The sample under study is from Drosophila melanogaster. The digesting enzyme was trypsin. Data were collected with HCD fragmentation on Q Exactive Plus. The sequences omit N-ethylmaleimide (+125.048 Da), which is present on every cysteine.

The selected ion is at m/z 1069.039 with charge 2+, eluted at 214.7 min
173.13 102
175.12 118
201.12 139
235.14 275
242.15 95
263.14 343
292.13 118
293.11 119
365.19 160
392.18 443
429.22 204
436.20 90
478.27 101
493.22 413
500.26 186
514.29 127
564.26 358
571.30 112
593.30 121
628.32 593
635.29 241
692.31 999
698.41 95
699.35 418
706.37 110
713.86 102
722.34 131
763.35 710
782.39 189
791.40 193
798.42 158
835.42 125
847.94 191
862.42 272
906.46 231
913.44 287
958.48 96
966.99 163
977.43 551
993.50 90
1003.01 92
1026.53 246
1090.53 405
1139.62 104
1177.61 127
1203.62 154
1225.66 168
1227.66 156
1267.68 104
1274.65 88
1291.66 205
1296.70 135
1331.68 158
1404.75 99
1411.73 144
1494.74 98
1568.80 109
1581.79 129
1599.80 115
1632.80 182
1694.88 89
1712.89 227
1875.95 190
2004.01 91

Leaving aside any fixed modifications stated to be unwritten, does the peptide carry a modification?
Yes, the peptide has oxidation on M17.

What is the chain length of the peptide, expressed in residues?
It contains 18 residues.

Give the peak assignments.
392.18 b3; 263.14 b2; 235.14 a2; 906.46 y8; 1291.66 y12; 1632.80 y14; 365.19 y3; 1227.66 y12-CH4SO; 722.34 y6; 1177.61 y11; 835.42 y7; 593.30 y5; 1568.80 y14-CH4SO; 478.27 y4; 1404.75 y13

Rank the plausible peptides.
VYEICLNSLAALEDIAM[Oxidation]K (confidence 90%)

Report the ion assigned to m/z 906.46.
m/z 906.46 = y8; the last 8 residues (ALEDIAMK), charge 1+.